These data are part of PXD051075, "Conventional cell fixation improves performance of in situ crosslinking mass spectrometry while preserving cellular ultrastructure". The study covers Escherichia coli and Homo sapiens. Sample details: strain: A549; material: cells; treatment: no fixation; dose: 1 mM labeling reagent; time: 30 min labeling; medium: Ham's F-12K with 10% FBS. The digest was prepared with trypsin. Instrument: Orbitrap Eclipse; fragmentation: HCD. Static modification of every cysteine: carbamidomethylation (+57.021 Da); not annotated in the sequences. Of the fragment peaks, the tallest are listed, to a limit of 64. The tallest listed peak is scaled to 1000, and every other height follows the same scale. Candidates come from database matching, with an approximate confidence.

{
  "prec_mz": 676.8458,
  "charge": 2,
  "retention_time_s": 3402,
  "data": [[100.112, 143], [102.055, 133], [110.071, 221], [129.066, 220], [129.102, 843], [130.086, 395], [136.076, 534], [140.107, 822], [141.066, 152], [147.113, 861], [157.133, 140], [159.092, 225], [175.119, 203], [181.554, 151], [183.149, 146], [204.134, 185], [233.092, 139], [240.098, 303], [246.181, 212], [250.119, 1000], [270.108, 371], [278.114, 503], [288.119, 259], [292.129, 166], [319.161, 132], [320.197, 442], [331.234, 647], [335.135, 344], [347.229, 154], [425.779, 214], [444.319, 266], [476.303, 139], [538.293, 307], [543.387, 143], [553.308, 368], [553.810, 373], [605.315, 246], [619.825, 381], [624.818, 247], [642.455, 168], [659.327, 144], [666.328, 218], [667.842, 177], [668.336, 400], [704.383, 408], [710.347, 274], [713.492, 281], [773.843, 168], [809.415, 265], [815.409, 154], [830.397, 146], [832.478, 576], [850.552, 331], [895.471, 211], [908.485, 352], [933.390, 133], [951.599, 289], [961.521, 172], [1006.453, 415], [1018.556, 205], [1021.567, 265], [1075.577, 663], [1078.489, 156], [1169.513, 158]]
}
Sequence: NYGWKVEETVK
Confidence in the match: 99%
Mods: none; Precursor error: -0.1 ppm; Explained intensity: 44%; Backbone bonds with an ion: 9 of 10; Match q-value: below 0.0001; Organism: Homo sapiens; Order not shown by the fragments: none
Peak identities: 102.055 (Imm-E), 129.102 (y1-H2O), 130.086 (y1-NH3), 136.076 (Imm-Y), 147.113 (y1), 159.092 (Imm-W), 246.181 (y2), 250.119 (a2), 278.114 (b2), 335.135 (b3), 347.229 (y3), 538.293 (y9²⁺), 605.315 (y5), 619.825 (y10²⁺), 667.842 (parent-H2O²⁺), 668.336 (parent-NH3²⁺), 704.383 (y6), 832.478 (y7), 1018.556 (y8), 1075.577 (y9)